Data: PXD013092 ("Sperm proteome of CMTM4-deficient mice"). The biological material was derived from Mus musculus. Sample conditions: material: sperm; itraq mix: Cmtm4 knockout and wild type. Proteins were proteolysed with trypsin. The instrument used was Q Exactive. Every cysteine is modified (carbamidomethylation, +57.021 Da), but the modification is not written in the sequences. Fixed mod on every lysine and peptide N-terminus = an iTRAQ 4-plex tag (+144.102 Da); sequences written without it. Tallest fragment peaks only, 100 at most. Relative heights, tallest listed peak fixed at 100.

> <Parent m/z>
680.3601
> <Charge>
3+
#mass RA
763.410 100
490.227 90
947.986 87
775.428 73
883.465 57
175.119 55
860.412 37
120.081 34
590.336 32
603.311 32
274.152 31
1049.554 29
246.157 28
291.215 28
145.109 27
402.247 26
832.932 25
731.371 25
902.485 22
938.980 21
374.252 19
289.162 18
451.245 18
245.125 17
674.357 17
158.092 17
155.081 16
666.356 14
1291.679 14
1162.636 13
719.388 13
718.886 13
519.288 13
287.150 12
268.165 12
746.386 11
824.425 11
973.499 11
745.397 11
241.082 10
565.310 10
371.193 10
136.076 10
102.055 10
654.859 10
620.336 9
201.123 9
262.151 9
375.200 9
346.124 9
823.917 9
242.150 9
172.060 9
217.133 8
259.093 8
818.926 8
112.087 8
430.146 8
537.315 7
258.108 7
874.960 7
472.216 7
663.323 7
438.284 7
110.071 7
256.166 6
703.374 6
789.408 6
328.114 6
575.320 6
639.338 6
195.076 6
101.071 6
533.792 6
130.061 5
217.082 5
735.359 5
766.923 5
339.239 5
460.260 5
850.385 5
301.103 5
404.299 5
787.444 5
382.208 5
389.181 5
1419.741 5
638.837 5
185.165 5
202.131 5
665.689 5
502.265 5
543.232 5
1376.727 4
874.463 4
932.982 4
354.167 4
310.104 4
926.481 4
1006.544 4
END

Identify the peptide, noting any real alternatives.
ETDLQELFRPFGSISR 99%

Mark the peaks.
101.071 immonium Q, 102.055 immonium E, 112.087 immonium R-17, 120.081 immonium F, 145.109 cleaved tag, 158.092 y(1)-17, 175.119 y(1), 201.123 internal SI, 217.082 internal TD, 242.150 internal LQ, 245.125 y(2)-17, 246.157 a(1), 258.108 internal QE, 262.151 y(2), 274.152 b(1), 371.193 internal LQE, 375.200 b(2), 382.208 y(7)^2+, 389.181 internal PFGS, 460.260 y(8)^2+, 472.216 b(3)-18, 490.227 b(3), 502.265 y(5)-17, 519.288 y(5), 533.792 y(9)^2+, 575.320 a(4), 590.336 y(10)^2+, 603.311 b(4), 638.837 b(9)^2+, 639.338 b(9)^2+ 13C, 654.859 y(11)^2+, 666.356 y(6), 674.357 precursor-18^3+, 703.374 a(5), 718.886 y(12)^2+, 719.388 y(12)^2+ 13C, 731.371 b(5), 745.397 y(7)-18, 746.386 y(7)-17, 763.410 y(7), 775.428 y(13)^2+, 789.408 b(12)^2+, 823.917 b(13)-18^2+, 824.425 b(13)-18^2+ 13C, 832.932 b(13)^2+, 860.412 b(6), 874.463 y(15)-18^2+, 874.960 y(15)-17^2+, 883.465 y(15)^2+, 902.485 y(8)-17, 932.982 b(15)^2+, 973.499 b(7), 1049.554 y(9)-17, 1162.636 y(10)-17, 1291.679 y(11)-17, 1419.741 y(12)-17

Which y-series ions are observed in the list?
y1, y2, y5, y6, y7, y8, y9, y10, y11, y12, y13 and y15.

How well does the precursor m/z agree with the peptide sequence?
Against the calculated m/z of 680.3608, the error is -1.0 ppm.

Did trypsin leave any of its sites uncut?
No missed cleavages.